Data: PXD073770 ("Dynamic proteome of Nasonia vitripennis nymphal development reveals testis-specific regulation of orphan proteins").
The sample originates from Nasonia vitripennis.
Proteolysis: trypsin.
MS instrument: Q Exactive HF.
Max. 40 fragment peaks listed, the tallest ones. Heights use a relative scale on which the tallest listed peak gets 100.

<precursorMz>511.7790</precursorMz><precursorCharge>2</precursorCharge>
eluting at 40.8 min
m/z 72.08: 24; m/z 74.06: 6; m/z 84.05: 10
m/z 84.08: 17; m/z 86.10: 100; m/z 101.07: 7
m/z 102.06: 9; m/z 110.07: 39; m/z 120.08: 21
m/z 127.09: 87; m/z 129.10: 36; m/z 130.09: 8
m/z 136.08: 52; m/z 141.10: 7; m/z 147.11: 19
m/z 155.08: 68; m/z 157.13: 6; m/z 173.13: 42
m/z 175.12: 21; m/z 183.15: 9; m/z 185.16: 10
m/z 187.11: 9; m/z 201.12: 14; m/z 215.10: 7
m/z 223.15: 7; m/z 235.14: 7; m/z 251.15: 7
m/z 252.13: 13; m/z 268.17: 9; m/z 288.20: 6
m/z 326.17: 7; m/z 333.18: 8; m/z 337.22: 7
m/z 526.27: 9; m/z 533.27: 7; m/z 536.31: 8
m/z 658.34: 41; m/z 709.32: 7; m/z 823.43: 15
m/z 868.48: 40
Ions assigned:
| m/z | ion |
|---|---|
| 147.11 | y1 +K |
| 333.18 | y3 +GE |
| 658.34 | y6 +PID |
| 868.48 | y8 +PL |
| 155.08 | b2 +GP |
| 252.13 | b3 +P |
| 129.10 | y1-18 |
| 130.09 | y1-17 |
| 127.09 | a2 |
| 326.17 | internal-PID |
| 84.05 | imm. E-18 |
| 84.08 | imm. K-17 |
| 86.10 | imm. L/I |
| 102.06 | imm. E |
ID: GPPLPIDGEK [firm, 99%]
Elemental formula: C46H75N11O15; Theoretical neutral mass: 1021.5444 Da; Precursor mass error: -0.9 ppm; Bonds covered: 5 of 9; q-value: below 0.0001; Measured neutral mass: 1021.543 Da